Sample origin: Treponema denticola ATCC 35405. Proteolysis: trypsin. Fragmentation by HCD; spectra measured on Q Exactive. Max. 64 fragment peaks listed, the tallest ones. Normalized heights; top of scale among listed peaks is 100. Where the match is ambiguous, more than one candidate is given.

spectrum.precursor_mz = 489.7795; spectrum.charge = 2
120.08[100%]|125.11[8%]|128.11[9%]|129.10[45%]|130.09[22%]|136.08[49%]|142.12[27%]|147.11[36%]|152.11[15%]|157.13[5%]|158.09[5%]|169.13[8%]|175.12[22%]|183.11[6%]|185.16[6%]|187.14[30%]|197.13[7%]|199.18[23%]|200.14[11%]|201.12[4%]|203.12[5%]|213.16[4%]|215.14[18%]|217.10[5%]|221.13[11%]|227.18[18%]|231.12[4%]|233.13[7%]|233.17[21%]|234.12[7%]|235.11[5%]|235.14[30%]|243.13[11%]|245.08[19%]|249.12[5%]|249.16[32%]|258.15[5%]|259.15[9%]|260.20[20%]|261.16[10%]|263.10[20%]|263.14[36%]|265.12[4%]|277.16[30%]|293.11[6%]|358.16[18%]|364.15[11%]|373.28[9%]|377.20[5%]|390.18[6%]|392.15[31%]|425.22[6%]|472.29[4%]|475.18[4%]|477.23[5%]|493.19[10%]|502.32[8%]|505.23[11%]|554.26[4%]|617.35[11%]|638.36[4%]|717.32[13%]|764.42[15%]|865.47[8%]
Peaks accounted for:
m/z 147.11: y1
m/z 260.20: y2
m/z 373.28: y3
m/z 502.32: y4
m/z 617.35: y5
m/z 764.42: y6
m/z 865.47: y7
m/z 215.14: b2
m/z 477.23: b4
m/z 129.10: y1-H2O
m/z 130.09: y1-NH3
m/z 197.13: b2-H2O
m/z 187.14: a2
m/z 358.16: internal-DEL
m/z 364.15: internal-TFD
m/z 392.15: internal-FDE
m/z 493.19: internal-TFDE
m/z 505.23: internal-FDEL
m/z 120.08: F immonium
Hits:
1. LTFDELLK - 99%
Molecular formula: C46H75N9O14; Calculated mass: 977.5433 Da; Mass error: +1.1 ppm; Matched intensity: 43%; Cleavages seen: 7 of 7; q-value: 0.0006; Species: Treponema denticola; Precursor neutral mass: 977.544 Da; Stretches of unproven order: none